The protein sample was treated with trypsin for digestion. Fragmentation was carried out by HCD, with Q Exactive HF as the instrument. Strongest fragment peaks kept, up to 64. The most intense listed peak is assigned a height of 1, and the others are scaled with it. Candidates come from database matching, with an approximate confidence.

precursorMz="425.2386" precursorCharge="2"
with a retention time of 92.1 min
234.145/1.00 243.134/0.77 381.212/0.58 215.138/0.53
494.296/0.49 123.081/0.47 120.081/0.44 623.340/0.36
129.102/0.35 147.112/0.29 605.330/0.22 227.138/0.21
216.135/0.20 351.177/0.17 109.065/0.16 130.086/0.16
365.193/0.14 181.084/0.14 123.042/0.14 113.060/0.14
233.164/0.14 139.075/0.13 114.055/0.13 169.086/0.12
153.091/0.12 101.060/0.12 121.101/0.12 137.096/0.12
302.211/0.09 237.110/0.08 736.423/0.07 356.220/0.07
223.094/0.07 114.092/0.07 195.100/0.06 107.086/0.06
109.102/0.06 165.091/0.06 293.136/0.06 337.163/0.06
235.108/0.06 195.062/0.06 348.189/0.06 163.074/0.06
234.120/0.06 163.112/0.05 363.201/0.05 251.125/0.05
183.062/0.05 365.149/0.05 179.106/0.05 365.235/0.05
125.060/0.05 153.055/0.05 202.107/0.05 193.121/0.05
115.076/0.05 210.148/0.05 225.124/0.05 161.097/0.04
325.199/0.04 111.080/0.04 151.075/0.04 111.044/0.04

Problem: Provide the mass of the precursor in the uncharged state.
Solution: The m/z less the proton mass (1.00728), all multiplied by 2, is 848.463 Da.

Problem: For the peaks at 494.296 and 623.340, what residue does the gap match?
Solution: The spacing comes out at 129.044. That corresponds to glutamate (E), residue mass 129.043.

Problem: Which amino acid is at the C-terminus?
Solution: Lysine, symbol K.

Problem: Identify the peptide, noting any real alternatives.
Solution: [+42.0106]-ALELFSK
Posterior probability: 0.99
Close rivals: nothing close

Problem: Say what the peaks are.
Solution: y2 = 234.145; internal LE = 243.134; y3 = 381.212; internal LE-CO = 215.138; y4 = 494.296; imm(F) = 120.081; y5 = 623.340; y1-H2O = 129.102; y1 = 147.112; y5-H2O = 605.330; b2 = 227.138; y2-H2O = 216.135; y1-NH3 = 130.086; b1 = 114.055; y6 = 736.423; internal LEL = 356.220; internal FS = 235.108; internal LFS = 348.189; y3-H2O = 363.201; internal LE-H2O = 225.124

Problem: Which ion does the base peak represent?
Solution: The ion y2 gives the peak at m/z 234.145; it corresponds to the last 2 residues (SK), charge 1+.

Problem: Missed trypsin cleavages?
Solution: Missed sites: 0.